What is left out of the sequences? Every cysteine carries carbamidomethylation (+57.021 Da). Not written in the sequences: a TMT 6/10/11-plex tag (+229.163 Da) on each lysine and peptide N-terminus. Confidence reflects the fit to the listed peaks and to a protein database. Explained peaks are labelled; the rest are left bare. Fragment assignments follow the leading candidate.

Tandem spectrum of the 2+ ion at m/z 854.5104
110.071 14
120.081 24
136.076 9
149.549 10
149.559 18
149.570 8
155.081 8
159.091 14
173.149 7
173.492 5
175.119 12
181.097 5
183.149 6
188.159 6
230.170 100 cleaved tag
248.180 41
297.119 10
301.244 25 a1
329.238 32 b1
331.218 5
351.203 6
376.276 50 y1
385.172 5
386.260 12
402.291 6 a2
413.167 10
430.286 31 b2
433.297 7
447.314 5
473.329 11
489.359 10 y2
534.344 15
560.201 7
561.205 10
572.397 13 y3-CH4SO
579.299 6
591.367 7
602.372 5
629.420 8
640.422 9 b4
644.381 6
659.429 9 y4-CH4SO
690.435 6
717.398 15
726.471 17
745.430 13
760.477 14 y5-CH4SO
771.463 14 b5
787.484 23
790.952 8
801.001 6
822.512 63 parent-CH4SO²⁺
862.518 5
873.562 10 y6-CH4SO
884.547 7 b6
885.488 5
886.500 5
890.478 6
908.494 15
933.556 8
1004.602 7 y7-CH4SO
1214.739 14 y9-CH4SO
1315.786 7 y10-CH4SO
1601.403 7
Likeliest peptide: VTPIMITSM(+15.99)LK (0.99)
Mods: oxidation on M9
Elemental formula: C71[13C]8H140N14[15N]2O20S2
Theoretical neutral mass: 1707.0080 Da
Explained intensity: 48%
Order taken from the database: P3-I4, T7-M9

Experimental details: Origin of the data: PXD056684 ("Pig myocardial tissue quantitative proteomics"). The analysed material came from Sus scrofa domesticus. Experimental condition: strain: Large White; material: myocardial tissue. Digestion protease: trypsin. The spectra come from Orbitrap Fusion, and fragmentation was by HCD.